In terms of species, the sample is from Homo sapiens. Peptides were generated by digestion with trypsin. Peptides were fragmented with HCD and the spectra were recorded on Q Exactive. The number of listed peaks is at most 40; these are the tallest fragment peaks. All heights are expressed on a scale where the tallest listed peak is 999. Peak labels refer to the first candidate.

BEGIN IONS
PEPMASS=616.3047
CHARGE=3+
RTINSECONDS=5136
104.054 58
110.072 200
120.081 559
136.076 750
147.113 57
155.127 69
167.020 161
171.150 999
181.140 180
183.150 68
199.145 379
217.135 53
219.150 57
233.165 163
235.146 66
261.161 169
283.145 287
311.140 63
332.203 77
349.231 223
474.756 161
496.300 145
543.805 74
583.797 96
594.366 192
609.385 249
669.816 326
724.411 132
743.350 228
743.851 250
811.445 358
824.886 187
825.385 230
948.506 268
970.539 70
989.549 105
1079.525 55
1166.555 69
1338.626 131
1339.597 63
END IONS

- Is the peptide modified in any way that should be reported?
  Yes, specifically a heavy SILAC label on R16.

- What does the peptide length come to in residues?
  Peptide length = 16 residues.

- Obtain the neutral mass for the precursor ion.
  Result 1845.892 Da; calc: (m/z − 1.00728) × 3.

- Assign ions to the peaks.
  104.05	imm M
110.07	imm H
120.08	imm F
136.08	imm Y
171.15	a2
181.14	y1
199.15	b2
233.17	IF-CO internal
261.16	IF internal
283.15	YF-CO internal
311.14	YF internal
332.20	y3-NH3
349.23	y3
474.76	y8^2
496.30	y4
583.80	y10^2
609.39	y5
669.82	y12^2
724.41	y6
743.35	y13^2
743.85	y13^2+i
811.45	y7
824.89	y14^2
825.39	y14^2+i
948.51	y8
1338.63	y12

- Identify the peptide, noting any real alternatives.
  VVYFGDSMHSDIFPAR[Label:13C(6)]
P(correct): 99%

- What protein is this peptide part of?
  5'-nucleotidase domain-containing protein 1 (NT5DC1, Q5TFE4), residues 308 to 323.

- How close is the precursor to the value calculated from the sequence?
  The calculated value is m/z 616.3011, and the resulting error is +5.8 ppm.

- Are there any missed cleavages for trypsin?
  No site was missed.

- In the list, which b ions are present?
  b2.